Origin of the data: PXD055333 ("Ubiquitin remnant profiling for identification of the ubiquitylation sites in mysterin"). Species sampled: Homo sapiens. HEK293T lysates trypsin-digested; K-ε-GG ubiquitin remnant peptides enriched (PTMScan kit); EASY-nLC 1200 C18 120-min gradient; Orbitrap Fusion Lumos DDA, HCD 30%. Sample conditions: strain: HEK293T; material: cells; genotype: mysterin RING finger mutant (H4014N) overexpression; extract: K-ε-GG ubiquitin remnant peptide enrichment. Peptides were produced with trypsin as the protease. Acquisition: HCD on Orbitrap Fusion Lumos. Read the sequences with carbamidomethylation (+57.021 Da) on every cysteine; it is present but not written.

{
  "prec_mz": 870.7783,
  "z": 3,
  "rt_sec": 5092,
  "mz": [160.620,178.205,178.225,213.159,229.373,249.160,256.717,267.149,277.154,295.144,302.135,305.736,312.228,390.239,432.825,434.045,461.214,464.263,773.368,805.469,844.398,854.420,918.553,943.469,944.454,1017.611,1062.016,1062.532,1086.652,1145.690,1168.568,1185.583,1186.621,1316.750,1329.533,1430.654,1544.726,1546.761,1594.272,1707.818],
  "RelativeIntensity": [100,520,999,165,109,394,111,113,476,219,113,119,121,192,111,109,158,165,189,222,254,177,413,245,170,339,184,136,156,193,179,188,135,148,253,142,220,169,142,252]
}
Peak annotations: 773.37 = y6 | 844.40 = y7 +A | 943.47 = y8 +V | 1185.58 = y9 +K(gg) | 1544.73 = y13 | 1707.82 = y14 +Y | 854.42 = y14++ | 277.15 = b2 +LY | 390.24 = b3 +L | 1168.57 = y9-NH3 | 249.16 = a2 | 302.14 = internal VSD
Call: LYLVSDVLYNSSAK(gg)VANASYYR
How sure: 0.90
Modifications: a diglycine remnant of ubiquitin on K14; Formula: C118H180N30O37; Calculated mass: 2609.3126 Da; Intensity explained: 33%; Bond coverage: 8 of 21; Taxon: Homo sapiens; Residues whose order the peaks leave open: L1-Y2, V4-L8, N10-A13, N17-R22